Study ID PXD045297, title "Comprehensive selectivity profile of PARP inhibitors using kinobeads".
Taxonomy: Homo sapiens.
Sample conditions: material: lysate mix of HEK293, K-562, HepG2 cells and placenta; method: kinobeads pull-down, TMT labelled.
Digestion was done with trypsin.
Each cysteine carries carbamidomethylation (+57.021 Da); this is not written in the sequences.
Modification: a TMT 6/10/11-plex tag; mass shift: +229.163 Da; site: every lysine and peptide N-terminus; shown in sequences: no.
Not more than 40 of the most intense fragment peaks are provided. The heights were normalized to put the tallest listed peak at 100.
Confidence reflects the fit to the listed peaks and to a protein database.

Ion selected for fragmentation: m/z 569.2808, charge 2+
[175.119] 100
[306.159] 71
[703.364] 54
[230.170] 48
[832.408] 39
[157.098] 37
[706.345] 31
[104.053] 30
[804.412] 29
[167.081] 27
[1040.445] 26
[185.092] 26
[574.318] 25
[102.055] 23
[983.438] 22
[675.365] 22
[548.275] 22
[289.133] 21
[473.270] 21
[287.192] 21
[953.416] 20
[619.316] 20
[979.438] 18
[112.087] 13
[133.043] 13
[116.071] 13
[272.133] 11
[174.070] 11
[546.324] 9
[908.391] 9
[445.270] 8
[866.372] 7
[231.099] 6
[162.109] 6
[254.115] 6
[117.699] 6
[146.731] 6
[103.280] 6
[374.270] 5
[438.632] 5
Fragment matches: 175.119: y1 +R, 306.159: y2 +M, 287.192: b1 +G, 473.270: b2 +W, 574.318: b3 +T, 703.364: b4 +E, 832.408: b5 +E, 289.133: y2-NH3, 546.324: a3, 675.365: a4, 804.412: a5, 231.099: int(TE), 102.055: imm(E), 104.053: imm(M), 112.087: imm(R-NH3), 230.170: tag ion
Leading candidate: GWTEEMR
Confidence: 99%
Other possibilities: none in contention
PTMs: only the fixed ones | Elemental formula: C46[13C]4H77N12[15N]O15S | Calculated mass: 1136.5487 Da | Precursor mass error: -1.5 ppm | Bonds covered: 6 of 6 | Protein match: NAD-dependent protein deacetylase sirtuin-3, mitochondrial (SIRT3, Q9NTG7) | Residues: 378-384 | Taxon: Homo sapiens